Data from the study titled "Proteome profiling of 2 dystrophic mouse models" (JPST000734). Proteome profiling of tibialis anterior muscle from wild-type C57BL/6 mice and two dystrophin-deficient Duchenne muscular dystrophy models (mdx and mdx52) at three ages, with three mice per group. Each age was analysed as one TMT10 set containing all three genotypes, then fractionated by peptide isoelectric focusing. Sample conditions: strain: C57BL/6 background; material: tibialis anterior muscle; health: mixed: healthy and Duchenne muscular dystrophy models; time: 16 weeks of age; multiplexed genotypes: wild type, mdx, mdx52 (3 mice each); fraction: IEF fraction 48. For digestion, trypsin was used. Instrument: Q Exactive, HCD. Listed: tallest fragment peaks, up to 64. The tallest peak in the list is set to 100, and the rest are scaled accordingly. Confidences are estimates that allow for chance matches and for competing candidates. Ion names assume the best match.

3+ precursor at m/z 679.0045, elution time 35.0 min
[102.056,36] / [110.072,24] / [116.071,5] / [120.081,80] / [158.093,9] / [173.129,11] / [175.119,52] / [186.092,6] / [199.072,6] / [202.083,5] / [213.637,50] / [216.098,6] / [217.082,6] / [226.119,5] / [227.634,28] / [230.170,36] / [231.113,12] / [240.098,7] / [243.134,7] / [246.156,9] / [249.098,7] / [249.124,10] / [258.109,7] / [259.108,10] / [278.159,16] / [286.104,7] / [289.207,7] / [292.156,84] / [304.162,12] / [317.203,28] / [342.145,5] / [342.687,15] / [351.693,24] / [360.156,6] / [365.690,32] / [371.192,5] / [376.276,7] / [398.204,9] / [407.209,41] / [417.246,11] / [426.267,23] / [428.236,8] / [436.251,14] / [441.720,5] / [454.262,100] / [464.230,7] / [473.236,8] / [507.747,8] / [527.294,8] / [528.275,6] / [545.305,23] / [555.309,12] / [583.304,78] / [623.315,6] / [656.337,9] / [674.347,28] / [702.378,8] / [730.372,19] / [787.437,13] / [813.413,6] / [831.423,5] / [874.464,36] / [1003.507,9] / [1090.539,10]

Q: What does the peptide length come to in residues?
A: Residues: 15.

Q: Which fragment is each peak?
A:
102.056  imm. E
110.072  imm. H
120.081  imm. F
158.093  y1-NH3
175.119  y1
199.072  internal SE-H2O
202.083  internal NS
216.098  internal TN
217.082  internal SE
227.634  b2(2+)
230.170  intact tag
231.113  internal FT-H2O
240.098  internal EQ-H2O
243.134  internal LE
249.124  internal FT
258.109  internal EQ
289.207  a1
292.156  b3(2+)
304.162  y2
317.203  b1
365.690  b4(2+)
371.192  internal LEQ
407.209  b5-H2O(2+)
417.246  y3
426.267  a2
436.251  b2-H2O
454.262  b2
464.230  b6-H2O(2+)
473.236  b6(2+)
507.747  b7-H2O(2+)
527.294  y4-H2O
528.275  y4-NH3
545.305  y4
555.309  a3
583.304  b3
656.337  y5-H2O
674.347  y5
702.378  a4
730.372  b4
787.437  y6
813.413  b5-H2O
831.423  b5
874.464  y7
1003.507  y8
1090.539  y9

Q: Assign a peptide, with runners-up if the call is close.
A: {"[+229.1629]-SHEFTNSESLEQLER": "very high"}

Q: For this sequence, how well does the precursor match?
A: The error is +2.9 ppm, given a calculated m/z of 679.0025.

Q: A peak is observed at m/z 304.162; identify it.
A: That peak, m/z 304.162, is y2: the last 2 residues (ER), charge 1+.